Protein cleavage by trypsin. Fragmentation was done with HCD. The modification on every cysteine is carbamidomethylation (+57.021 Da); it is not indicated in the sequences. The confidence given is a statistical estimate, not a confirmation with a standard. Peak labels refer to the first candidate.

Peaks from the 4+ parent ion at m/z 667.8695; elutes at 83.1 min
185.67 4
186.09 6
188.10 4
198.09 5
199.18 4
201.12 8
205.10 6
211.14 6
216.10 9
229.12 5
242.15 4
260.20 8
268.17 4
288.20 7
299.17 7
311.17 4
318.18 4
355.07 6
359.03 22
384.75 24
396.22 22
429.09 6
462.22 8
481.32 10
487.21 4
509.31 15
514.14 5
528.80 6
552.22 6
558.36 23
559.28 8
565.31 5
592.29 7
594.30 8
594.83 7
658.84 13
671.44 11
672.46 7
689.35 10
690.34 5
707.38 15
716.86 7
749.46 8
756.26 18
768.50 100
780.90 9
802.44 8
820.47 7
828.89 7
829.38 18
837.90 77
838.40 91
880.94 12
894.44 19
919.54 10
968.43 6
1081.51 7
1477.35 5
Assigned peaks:
* 186.09 = internal GQ
* 188.10 = a2+
* 198.09 = b2-H2O+
* 201.12 = internal DI-CO
* 211.14 = internal LP
* 216.10 = b2+
* 229.12 = internal DI
* 242.15 = internal IQ
* 260.20 = y2+
* 268.17 = internal PLG
* 299.17 = internal LGQ
* 311.17 = b3-H2O+
* 384.75 = y7++
* 396.22 = internal PLGQ
* 509.31 = internal PLGQI
* 528.80 = b9++
* 558.36 = y5+
* 594.30 = b5+
* 658.84 = b11++
* 671.44 = y6+
* 707.38 = b6+
* 768.50 = y7+
* 820.47 = b7+
* 828.89 = b14-H2O++
* 829.38 = b14-NH3++
* 837.90 = b14++
* 838.40 = b14++ iso1
* 894.44 = b15++
* 919.54 = b8+
Top candidate: NTIQHILVHMENEDILPLGQILK [secure]
Mods: none | Formula: C119H198N32O35S | Calculated monoisotopic mass: 2667.4418 Da | Intensity explained: 71% | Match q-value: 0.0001 | Residues whose order the peaks leave open: N1-T2, I3-H5, M10-E11, N12-D14, G19-I21, L22-K23